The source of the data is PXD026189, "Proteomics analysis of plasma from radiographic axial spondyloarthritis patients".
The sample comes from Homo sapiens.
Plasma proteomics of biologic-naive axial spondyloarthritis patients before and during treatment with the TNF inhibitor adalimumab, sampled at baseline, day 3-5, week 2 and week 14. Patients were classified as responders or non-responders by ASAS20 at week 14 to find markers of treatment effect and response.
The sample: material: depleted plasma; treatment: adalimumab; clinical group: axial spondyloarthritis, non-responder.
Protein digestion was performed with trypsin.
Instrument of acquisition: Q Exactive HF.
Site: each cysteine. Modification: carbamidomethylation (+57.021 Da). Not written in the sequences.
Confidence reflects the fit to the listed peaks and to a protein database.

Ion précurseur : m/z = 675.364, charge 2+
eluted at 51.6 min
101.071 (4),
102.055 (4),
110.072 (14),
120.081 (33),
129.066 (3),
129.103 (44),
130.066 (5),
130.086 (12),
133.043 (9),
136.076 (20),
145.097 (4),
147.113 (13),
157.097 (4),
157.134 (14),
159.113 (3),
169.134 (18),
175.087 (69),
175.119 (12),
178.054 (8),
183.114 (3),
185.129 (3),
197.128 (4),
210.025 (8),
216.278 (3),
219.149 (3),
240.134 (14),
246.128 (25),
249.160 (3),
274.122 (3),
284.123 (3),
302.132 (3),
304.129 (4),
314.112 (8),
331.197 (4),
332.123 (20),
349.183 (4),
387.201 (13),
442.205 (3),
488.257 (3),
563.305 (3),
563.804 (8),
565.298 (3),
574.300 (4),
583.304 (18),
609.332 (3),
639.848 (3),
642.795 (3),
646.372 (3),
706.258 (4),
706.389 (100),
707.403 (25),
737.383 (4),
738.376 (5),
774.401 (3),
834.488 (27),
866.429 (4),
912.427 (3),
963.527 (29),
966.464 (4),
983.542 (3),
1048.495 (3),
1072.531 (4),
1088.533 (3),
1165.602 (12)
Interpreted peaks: E immonium at 102.055, F immonium at 120.081, a2 at 157.134, y1 at 175.119, b2 at 185.129, y3 at 349.183, b3 at 387.201, y9-H2O²⁺ at 574.300, y9²⁺ at 583.304, y5 at 609.332, y10²⁺ at 639.848, y6 at 706.389, y7 at 834.488, y8 at 963.527, b8-H2O at 983.542, y9 at 1165.602
ID: ALW[+15.9949]EKPFISSR - strong
Formula: C63H96N16O17 | Calculated mass: 1348.7139 Da | Share of listed intensity explained: 40% | Bonds covered: 8 of 10 | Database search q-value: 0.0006 | Protein: Kallistatin (SERPINA4, P29622) | Organism: Homo sapiens | Neutral mass: 1348.713 Da | Residues whose order the peaks leave open: F7-I8